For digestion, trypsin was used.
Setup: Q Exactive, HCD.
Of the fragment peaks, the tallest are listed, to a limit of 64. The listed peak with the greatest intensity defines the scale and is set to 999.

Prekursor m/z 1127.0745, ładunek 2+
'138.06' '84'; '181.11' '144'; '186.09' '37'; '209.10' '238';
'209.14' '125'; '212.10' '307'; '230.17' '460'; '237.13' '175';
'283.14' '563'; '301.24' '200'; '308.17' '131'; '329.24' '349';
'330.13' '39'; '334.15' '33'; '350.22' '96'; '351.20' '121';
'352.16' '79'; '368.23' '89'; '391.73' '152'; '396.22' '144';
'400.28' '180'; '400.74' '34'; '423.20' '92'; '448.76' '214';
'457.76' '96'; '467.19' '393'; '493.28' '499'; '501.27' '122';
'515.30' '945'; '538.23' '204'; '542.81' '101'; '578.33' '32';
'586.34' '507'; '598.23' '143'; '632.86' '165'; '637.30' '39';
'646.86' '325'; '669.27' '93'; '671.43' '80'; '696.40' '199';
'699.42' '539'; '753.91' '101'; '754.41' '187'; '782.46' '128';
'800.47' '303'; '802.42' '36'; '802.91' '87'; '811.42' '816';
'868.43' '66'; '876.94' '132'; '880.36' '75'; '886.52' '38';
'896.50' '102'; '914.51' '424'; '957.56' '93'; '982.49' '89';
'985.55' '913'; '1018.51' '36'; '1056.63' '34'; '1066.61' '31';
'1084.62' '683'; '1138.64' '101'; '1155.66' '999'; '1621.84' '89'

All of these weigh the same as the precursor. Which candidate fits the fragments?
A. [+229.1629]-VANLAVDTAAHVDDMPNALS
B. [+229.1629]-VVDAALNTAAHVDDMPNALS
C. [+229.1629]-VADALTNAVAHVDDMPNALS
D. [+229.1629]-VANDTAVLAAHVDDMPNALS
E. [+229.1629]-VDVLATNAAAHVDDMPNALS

Option C.

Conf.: 99%
Labelled peaks:
- int. AH-CO, 181.11
- int. NA, 186.09
- int. AH, 209.10
- int. HV-CO, 209.14
- int. PN, 212.10
- whole tag, 230.17
- int. HV, 237.13
- int. PNA, 283.14
- a_1, 301.24
- int. VAH, 308.17
- b_1, 329.24
- int. VDD, 330.13
- int. HVD, 352.16
- int. PNAL, 396.22
- b_2, 400.28
- int. AHVD, 423.20
- int. HVDD, 467.19
- y_5, 501.27
- b_3, 515.30
- b_4, 586.34
- b_11++, 646.86
- a_5, 671.43
- b_12++, 696.40
- b_5, 699.42
- b_13++, 753.91
- b_6-H2O, 782.46
- b_6, 800.47
- b_14-H2O++, 802.42
- b_14-NH3++, 802.91
- b_14++, 811.42
- b_15-NH3++, 868.43
- b_15++, 876.94
- a_7, 886.52
- b_7-H2O, 896.50
- b_7, 914.51
- a_8, 957.56
- b_17++, 982.49
- b_8, 985.55
- a_9, 1056.63
- b_9-H2O, 1066.61
- b_9, 1084.62
- b_10-NH3, 1138.64
- b_10, 1155.66
- b_14, 1621.84